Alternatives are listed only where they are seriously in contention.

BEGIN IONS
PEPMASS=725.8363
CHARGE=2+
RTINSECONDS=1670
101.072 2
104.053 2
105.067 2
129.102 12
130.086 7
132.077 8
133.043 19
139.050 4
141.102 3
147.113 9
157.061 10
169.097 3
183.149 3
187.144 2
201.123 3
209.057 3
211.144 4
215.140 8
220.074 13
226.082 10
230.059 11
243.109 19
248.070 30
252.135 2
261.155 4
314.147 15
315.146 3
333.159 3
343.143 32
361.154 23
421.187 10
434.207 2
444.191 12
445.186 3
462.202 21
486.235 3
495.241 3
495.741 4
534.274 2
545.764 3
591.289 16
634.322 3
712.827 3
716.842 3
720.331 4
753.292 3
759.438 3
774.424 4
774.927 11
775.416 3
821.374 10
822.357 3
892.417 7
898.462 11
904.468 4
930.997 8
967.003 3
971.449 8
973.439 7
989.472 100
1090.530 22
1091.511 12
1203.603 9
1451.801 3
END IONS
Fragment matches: [(147.113, "y1+ +K"), (261.155, "y2+ +N"), (421.187, "y3+ +C[Carbamidomethyl]"), (534.274, "y4+ +L"), (591.289, "y5+ +G"), (720.331, "y6+ +E"), (821.374, "y7+ +T"), (892.417, "y8+ +A"), (989.472, "y9+ +P"), (495.241, "y9++"), (1090.530, "y10+ +T"), (545.764, "y10++"), (1203.603, "y11+ +L"), (248.070, "b2+ +C[Carbamidomethyl]S"), (361.154, "b3+ +L"), (462.202, "b4+ +T"), (129.102, "y1-H2O+"), (130.086, "y1-NH3+"), (971.449, "y9-H2O+"), (486.235, "y9-H2O++"), (230.059, "b2-H2O+"), (343.143, "b3-H2O+"), (444.191, "b4-H2O+"), (133.043, "a1+"), (220.074, "a2+"), (333.159, "a3+"), (434.207, "a4+"), (141.102, "internal-PA-CO"), (169.097, "internal-PA"), (187.144, "internal-LT-CO"), (201.123, "internal-SL"), (215.140, "internal-LT"), (445.186, "internal-GLC[Carbamidomethyl]N")]
Best hit: C[Carbamidomethyl]SLTPATEGLC[Carbamidomethyl]NK
Chance of being right: 0.99
Chemical formula: C58H99N17O22S2
Theoretical neutral mass: 1449.6592 Da
Precursor mass error: -0.8 ppm
Intensity explained: 70%
Bonds covered: 11 of 12
Protein: Glyoxylate reductase/hydroxypyruvate reductase (GRHPR, Q9UBQ7)
Residues the ladder does not order: C1-S2

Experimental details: Species sampled: Homo sapiens. The sample: method: Q Exactive, LC-MS/MS. Fragmented by HCD.